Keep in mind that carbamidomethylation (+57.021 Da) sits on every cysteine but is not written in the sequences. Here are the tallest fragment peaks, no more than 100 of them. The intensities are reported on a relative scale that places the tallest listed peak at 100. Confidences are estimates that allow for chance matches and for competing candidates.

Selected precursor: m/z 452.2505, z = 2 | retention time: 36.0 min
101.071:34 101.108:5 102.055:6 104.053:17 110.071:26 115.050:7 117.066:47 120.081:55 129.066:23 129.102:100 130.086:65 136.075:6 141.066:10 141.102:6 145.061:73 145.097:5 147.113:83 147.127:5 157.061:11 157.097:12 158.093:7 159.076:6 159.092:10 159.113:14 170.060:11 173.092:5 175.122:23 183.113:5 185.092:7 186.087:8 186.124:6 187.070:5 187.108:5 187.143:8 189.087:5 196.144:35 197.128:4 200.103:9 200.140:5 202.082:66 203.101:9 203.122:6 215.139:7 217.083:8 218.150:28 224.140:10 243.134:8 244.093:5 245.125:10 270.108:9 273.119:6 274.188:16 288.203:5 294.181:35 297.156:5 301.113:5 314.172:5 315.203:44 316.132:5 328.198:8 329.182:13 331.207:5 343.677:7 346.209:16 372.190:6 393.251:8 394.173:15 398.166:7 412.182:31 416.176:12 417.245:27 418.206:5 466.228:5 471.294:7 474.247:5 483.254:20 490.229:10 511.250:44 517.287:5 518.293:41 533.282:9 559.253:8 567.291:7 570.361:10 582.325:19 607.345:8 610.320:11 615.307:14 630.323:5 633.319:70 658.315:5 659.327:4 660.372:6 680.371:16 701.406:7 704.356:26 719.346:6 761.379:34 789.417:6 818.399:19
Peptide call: TTMVGVPAK
Match probability: 0.99
Molecular formula: C39H70N10O12S
Error: -3.4 ppm
Matched intensity: 24%
Backbone bonds with an ion: 7 of 8
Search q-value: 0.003
Protein: Competence/damage-induced protein, CinA-like protein (Rmet_3049, Q1LIV5)
Species: Cupriavidus metallidurans
Observed mass: 902.486 Da
Order not shown by the fragments: none
Identified fragments: immonium K = 101.108; immonium M = 104.053; y1-H2O = 129.102; y1-NH3 = 130.086; y1 = 147.113; b2-H2O = 185.092; y2-H2O = 200.140; b2 = 203.101; y2 = 218.150; y3 = 315.203; b3-H2O = 316.132; y5 = 471.294; b5 = 490.229; y6 = 570.361; y7 = 701.406

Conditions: Taxonomy: Cupriavidus metallidurans CH34. Sample details: medium: Tris-buffered mineral salt medium with sodium gluconate. Peptides were generated by digestion with trypsin. Peptides were fragmented with HCD and the spectra were recorded on Orbitrap Exploris 480.